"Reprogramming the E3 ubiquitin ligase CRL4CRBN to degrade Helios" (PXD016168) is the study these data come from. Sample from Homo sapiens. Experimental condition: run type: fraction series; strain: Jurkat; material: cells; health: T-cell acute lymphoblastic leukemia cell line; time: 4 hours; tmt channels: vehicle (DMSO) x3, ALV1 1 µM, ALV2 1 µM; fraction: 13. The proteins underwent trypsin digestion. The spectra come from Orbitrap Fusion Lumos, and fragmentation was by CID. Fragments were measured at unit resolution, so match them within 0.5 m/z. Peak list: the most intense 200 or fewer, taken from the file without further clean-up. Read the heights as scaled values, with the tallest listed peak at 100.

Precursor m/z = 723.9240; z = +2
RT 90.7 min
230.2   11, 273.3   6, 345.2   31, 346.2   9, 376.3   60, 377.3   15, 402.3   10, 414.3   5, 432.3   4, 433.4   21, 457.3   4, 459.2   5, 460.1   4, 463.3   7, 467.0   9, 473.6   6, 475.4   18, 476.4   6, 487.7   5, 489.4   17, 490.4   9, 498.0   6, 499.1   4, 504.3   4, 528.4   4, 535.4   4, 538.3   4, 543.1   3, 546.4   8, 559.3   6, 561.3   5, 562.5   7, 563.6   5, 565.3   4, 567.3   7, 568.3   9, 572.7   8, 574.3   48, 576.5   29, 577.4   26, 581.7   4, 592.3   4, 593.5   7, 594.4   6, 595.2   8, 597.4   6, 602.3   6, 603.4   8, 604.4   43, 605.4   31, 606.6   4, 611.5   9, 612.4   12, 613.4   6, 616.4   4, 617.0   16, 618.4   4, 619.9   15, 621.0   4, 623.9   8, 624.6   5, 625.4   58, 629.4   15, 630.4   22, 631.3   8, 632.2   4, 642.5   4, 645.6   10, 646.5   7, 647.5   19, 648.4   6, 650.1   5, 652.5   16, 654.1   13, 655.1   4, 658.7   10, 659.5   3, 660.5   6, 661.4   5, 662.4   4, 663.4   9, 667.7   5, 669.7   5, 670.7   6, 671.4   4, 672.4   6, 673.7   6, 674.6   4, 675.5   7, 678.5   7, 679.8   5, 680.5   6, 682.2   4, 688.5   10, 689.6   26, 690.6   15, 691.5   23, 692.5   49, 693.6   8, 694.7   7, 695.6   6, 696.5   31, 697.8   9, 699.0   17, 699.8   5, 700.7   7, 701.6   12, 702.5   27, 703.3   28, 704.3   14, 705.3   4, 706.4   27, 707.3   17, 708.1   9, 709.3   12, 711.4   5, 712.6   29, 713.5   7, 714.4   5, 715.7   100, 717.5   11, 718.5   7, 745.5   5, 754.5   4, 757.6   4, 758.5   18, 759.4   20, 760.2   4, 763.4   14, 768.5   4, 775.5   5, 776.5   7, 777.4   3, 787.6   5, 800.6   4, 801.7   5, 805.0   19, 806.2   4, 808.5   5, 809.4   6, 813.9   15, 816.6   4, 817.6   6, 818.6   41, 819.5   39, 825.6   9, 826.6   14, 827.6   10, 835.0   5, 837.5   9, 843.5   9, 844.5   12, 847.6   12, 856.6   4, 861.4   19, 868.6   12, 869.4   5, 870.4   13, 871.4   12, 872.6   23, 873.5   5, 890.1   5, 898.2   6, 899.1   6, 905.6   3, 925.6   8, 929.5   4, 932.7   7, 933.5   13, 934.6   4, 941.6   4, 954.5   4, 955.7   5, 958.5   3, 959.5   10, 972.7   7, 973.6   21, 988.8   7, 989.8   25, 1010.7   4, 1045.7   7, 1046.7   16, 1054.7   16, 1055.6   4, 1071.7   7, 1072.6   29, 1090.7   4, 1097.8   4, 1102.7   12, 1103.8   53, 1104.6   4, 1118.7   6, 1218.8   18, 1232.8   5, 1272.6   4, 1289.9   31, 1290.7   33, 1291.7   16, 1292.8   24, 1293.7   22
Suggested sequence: (+229.16)-DGPMQITVK(+229.16), probability 99%
Formula: C58[13C]8H113N13[15N]2O18S
Calculated monoisotopic mass: 1445.8318 Da
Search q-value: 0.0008
Protein match: Proline-rich protein 11 (PRR11, Q96HE9)
Order not fixed by the main ion series: P3-M4
Interpreted peaks: y1 at 376.3, b1 at 345.2, y3 at 576.5, y4 at 689.6, b4 at 630.4, y2 at 475.4, b5 at 758.5, b8-NH3 at 1054.7, y1 isotope at 377.3, y8 at 1102.7, b4-H2O at 612.4, b2 at 402.3, b4 isotope at 631.3, b7 at 972.7, y7 at 1045.7, b8 at 1071.7, b4-H2O isotope at 613.4, y2 isotope at 476.4, y5 at 817.6, b7-H2O at 954.5, b8-NH3 isotope at 1055.6